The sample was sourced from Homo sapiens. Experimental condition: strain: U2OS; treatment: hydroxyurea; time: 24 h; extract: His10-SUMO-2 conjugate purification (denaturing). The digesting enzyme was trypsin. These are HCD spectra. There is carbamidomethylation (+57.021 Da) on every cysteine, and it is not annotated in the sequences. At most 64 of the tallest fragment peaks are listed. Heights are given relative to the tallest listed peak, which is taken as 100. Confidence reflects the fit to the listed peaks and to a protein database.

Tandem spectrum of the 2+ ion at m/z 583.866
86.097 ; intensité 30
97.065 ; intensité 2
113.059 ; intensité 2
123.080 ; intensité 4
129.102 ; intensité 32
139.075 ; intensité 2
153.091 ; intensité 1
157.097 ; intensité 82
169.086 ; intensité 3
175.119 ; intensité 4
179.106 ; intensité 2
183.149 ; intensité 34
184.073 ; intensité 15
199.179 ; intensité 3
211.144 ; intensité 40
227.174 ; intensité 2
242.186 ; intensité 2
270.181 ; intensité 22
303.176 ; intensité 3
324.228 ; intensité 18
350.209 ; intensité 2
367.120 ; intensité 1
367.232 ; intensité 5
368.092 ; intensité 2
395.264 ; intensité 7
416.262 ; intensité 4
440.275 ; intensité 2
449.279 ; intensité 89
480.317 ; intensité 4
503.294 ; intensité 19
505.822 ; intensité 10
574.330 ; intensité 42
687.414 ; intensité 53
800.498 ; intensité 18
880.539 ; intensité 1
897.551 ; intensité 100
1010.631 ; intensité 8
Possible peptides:
* (carb)-ILPLLASLQR | 99%
Chemical formula: C53H95N15O14 | Protein match: Lysine-specific demethylase 5B (KDM5B, Q9UGL1) | Position in protein: 1232-1241 | Measured neutral mass: 1165.717 Da | Order not fixed by the main ion series: none
Interpreted peaks:
86.097	imm. L/I
129.102	a1
157.097	b1
175.119	y1
183.149	internal LP-28
199.179	internal LL-28
211.144	internal LP
227.174	internal LL
242.186	a2
270.181	b2
303.176	y2
324.228	internal LPL
367.232	b3
395.264	internal PLLA
416.262	y3
440.275	y8-18(2+)
449.279	y8(2+)
480.317	b4
503.294	y4
505.822	y9(2+)
574.330	y5
687.414	y6
800.498	y7
897.551	y8
1010.631	y9